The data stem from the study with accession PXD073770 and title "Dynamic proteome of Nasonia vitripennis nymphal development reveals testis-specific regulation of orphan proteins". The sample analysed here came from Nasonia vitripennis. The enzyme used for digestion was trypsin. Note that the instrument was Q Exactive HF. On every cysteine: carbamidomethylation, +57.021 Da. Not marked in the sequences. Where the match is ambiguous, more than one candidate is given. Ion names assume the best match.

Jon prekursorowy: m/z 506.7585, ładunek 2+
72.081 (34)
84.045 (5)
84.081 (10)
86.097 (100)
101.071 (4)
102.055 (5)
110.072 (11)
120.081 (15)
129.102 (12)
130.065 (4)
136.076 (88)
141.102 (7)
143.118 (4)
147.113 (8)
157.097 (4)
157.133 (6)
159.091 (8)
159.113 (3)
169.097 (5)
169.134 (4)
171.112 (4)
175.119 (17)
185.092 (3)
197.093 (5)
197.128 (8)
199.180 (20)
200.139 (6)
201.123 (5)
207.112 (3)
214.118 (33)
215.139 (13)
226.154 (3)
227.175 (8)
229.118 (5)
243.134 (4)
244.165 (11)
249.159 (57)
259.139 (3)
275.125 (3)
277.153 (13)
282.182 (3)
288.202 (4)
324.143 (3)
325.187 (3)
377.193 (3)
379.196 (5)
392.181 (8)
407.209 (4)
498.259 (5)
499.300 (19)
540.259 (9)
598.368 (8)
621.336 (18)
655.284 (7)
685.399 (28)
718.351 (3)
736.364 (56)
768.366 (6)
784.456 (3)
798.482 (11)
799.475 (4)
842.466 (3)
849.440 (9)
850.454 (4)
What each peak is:
ion	m/z
imm. L/I	86.097
imm. Y	136.076
y1	175.119
int. LT-H2O	197.128
int. LD-CO	201.123
int. LT	215.139
int. LD	229.118
a2	249.159
b2-H2O	259.139
b2	277.153
b3	392.181
y3	407.209
y5	621.336
y6-H2O	718.351
y6	736.364
y7	849.440
Putative peptide: YLDLTMTR
Probability correct: 99%
Modifications: none; Share of listed intensity explained: 52%; Measured neutral mass: 1011.502 Da; Order taken from the database: L4-T5, M6-T7